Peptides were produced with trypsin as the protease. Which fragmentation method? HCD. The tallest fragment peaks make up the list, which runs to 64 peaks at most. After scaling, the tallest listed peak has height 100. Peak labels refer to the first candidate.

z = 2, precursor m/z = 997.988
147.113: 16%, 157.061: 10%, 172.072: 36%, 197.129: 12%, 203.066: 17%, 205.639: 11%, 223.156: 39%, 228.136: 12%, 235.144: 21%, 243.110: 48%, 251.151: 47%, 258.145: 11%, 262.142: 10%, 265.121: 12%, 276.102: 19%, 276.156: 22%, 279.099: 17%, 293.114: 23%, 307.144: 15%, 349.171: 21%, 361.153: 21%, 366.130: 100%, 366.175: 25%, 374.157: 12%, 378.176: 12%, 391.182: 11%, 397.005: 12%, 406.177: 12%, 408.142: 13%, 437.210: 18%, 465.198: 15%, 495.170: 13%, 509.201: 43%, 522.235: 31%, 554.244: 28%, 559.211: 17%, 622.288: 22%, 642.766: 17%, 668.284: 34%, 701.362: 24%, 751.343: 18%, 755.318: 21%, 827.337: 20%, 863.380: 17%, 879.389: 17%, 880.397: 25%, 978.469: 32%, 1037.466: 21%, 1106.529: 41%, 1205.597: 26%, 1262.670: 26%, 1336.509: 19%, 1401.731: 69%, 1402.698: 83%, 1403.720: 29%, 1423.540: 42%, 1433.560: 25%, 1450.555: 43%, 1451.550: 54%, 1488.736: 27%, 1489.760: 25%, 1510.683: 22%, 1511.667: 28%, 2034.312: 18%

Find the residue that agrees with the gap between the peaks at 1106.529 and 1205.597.
Between the peaks lies a gap of 99.068, matching valine (V), for which the residue mass is 99.068.

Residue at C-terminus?
Lysine, symbol K.

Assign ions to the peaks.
{"y1+ +K": 147.113, "y2+ +C[Carbamidomethyl]": 307.144, "y4+ +SQ": 522.235, "y6+ +TQ": 751.343, "y8+ +VQ": 978.469, "y9+ +Q": 1106.529, "y10+ +V": 1205.597, "y12+ +PV": 1401.731, "y12++": 701.362, "b2+ +GN": 172.072, "b3+ +A": 243.110, "b4+ +Y": 406.177, "a4+": 378.176}

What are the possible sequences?
GNAYTSPVVQVQTQSQC[Carbamidomethyl]K - 99%

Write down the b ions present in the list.
b2, b3 and b4.

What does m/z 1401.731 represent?
Peak at m/z 1401.731, assigned y12+: the last 12 residues (PVVQVQTQSQCK), charge 1+.

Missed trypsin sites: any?
Zero.

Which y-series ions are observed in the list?
y1, y2, y4, y6, y8, y9, y10 and y12.